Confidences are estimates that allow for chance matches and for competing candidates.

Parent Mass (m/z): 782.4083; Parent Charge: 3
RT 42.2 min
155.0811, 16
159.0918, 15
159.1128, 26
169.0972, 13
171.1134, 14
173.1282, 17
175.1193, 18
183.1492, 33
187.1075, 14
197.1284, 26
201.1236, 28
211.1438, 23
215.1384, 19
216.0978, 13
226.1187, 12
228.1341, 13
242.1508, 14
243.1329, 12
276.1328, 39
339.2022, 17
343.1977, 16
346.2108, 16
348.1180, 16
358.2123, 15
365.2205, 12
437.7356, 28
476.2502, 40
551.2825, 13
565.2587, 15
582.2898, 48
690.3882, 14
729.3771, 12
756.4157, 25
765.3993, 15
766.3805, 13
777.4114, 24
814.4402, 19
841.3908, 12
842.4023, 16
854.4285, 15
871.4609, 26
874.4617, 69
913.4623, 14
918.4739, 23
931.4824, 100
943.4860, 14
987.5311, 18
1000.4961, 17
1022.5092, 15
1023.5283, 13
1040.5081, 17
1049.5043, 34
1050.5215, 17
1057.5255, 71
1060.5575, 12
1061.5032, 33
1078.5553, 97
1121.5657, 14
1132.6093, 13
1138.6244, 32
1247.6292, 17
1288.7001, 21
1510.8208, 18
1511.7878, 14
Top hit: LSFQPLQENPLFGPSSNTLQK (99%)
Modified residues: none | Elemental formula: C106H165N27O33 | Calculated mass: 2344.2063 Da | Mass error: -1.4 ppm | Backbone bonds with an ion: 10 of 20 | Observed mass: 2344.203 Da | Residues the ladder does not order: L1-S2, F3-Q4, P5-Q7, P10-L11, S16-K21
Fragment ions:
155.0811, 16 = int. GP
159.0918, 15 = unknown
159.1128, 26 = unknown
169.0972, 13 = unknown
171.1134, 14 = unknown
173.1282, 17 = a2
175.1193, 18 = unknown
183.1492, 33 = int. PL-CO
187.1075, 14 = unknown
197.1284, 26 = int. TL-H2O
201.1236, 28 = b2
211.1438, 23 = int. PL
215.1384, 19 = int. TL
216.0978, 13 = int. NT
226.1187, 12 = int. QP
228.1341, 13 = unknown
242.1508, 14 = int. LQ
243.1329, 12 = unknown
276.1328, 39 = int. FQ
339.2022, 17 = int. QPL
343.1977, 16 = int. TLQ
346.2108, 16 = unknown
348.1180, 16 = unknown
358.2123, 15 = int. PLF
365.2205, 12 = unknown
437.7356, 28 = y8++
476.2502, 40 = b4
551.2825, 13 = unknown
565.2587, 15 = unknown
582.2898, 48 = int. PLQEN
690.3882, 14 = y6
729.3771, 12 = unknown
756.4157, 25 = unknown
765.3993, 15 = unknown
766.3805, 13 = y14++
777.4114, 24 = y7
814.4402, 19 = b7
841.3908, 12 = unknown
842.4023, 16 = unknown
854.4285, 15 = unknown
871.4609, 26 = unknown
874.4617, 69 = y8
913.4623, 14 = y9-H2O
918.4739, 23 = unknown
931.4824, 100 = y9
943.4860, 14 = b8
987.5311, 18 = unknown
1000.4961, 17 = unknown
1022.5092, 15 = unknown
1023.5283, 13 = unknown
1040.5081, 17 = b9-NH3
1049.5043, 34 = unknown
1050.5215, 17 = unknown
1057.5255, 71 = b9
1060.5575, 12 = unknown
1061.5032, 33 = unknown
1078.5553, 97 = y10
1121.5657, 14 = unknown
1132.6093, 13 = unknown
1138.6244, 32 = unknown
1247.6292, 17 = unknown
1288.7001, 21 = y12
1510.8208, 18 = unknown
1511.7878, 14 = unknown

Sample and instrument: Species sampled: Nicotiana benthamiana. Experimental condition: material: leaf; treatment: biotin labelling; extract: streptavidin enrichment of biotinylated proteins. Protease used: trypsin. Recorded with HCD fragmentation (instrument: Q Exactive).